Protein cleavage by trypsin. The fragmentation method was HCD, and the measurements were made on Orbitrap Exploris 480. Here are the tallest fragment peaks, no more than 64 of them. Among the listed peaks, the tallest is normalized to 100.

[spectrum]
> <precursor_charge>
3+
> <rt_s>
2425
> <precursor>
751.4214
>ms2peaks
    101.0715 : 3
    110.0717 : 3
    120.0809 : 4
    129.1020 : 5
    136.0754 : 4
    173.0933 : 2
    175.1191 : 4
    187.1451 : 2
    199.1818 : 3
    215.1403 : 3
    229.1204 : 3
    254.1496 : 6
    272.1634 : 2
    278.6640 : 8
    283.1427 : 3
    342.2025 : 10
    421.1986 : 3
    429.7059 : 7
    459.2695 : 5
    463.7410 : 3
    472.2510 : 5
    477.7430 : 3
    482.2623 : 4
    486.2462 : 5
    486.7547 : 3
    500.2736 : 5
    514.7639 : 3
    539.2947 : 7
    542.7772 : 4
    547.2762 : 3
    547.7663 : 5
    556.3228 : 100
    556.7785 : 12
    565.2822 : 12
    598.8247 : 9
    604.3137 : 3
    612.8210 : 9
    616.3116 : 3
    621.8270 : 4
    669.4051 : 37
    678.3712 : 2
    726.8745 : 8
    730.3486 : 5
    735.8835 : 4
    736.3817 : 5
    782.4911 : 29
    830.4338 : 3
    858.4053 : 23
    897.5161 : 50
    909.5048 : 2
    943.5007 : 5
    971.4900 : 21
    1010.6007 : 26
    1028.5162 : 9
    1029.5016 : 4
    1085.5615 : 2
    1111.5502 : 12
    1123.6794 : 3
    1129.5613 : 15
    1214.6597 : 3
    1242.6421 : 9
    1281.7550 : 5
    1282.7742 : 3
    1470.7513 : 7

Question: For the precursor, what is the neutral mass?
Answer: The neutral mass is 2251.242 Da, from (m/z − 1.00728) × 3.

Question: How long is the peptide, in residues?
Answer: 21 residues in total.

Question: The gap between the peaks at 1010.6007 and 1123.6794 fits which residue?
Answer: A difference of 113.0787 is observed; it matches leucine or isoleucine (L/I), residue mass 113.0841.

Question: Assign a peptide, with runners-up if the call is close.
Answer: ATTDRANQIGTLLDILPGQVR
Confidence: 99%

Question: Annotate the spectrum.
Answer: 101.0715 -> Imm-Q, 173.0933 -> b2, 175.1191 -> y1, 187.1451 -> internal TL-CO, 215.1403 -> internal TL, 229.1204 -> internal LD, 254.1496 -> internal IGT-H2O, 272.1634 -> internal IGT, 278.6640 -> y5²⁺, 283.1427 -> internal PGQ, 342.2025 -> internal LLD, 421.1986 -> b8-NH3²⁺, 429.7059 -> b8²⁺, 459.2695 -> y4, 477.7430 -> b9-NH3²⁺, 486.2462 -> b9²⁺, 514.7639 -> b10²⁺, 539.2947 -> y5-NH3, 556.3228 -> y5, 556.7785 -> b11-NH3²⁺, 565.2822 -> b11²⁺, 612.8210 -> b12-H2O²⁺, 616.3116 -> b6, 621.8270 -> b12²⁺, 669.4051 -> y6, 678.3712 -> b13²⁺, 726.8745 -> b14-H2O²⁺, 730.3486 -> b7, 735.8835 -> b14²⁺, 736.3817 -> b14²⁺ isotope, 782.4911 -> y7, 858.4053 -> b8, 897.5161 -> y8, 943.5007 -> a9, 971.4900 -> b9, 1010.6007 -> y9, 1028.5162 -> b10, 1111.5502 -> b11-H2O, 1123.6794 -> y10, 1129.5613 -> b11, 1242.6421 -> b12, 1281.7550 -> y12, 1470.7513 -> b14

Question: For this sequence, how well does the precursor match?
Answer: Since the calculated m/z is 751.4168, the error works out to +6.2 ppm.

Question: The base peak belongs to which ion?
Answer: It is y5 at m/z 556.3228: the last 5 residues (PGQVR), charge 1+.

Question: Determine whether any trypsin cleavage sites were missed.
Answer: Missed cleavage count: 1; located after R5.

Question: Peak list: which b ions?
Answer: b2, b6, b7, b8, b9, b10, b11, b12, b13 and b14.